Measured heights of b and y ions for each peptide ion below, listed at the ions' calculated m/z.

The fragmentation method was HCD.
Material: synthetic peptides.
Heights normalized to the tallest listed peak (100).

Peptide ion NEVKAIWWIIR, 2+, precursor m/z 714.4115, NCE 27
<peaks>
- (175.119 14.1) = y1
- (244.093 81.0) = b2
- (288.203 12.5) = y2
- (343.161 66.4) = b3
- (401.287 8.2) = y3
- (471.256 8.0) = b4
- (542.293 27.9) = b5
- (543.335 34.6) = y8²⁺
- (587.366 22.5) = y4
- (592.869 66.7) = y9²⁺
- (655.377 20.8) = b6
- (657.390 6.1) = y10²⁺
- (773.446 66.7) = y5
- (841.457 5.2) = b7
- (886.530 53.0) = y6
- (957.567 100.0) = y7
- (1027.536 3.5) = b8
- (1085.662 67.6) = y8
- (1140.620 3.5) = b9
- (1184.730 15.7) = y9
</peaks>

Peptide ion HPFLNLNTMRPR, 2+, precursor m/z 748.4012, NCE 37
<peaks>
- (175.119 30.4) = y1
- (235.119 100.0) = b2
- (272.172 23.4) = y2
- (631.345 21.4) = y10²⁺
- (661.345 33.2) = b11²⁺
- (679.872 93.1) = y11²⁺
- (1001.531 13.6) = y8
- (1114.615 14.7) = y9
- (1358.736 10.6) = y11
</peaks>

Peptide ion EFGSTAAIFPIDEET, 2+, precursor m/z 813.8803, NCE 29
<peaks>
- (120.066 17.6) = y1
- (249.108 5.2) = y2
- (277.118 6.6) = b2
- (334.140 4.0) = b3
- (493.178 8.0) = y4
- (593.257 5.3) = b6
- (664.294 30.8) = b7
- (703.314 100.0) = y6
- (777.378 25.8) = b8
- (850.383 83.8) = y7
- (924.446 10.8) = b9
</peaks>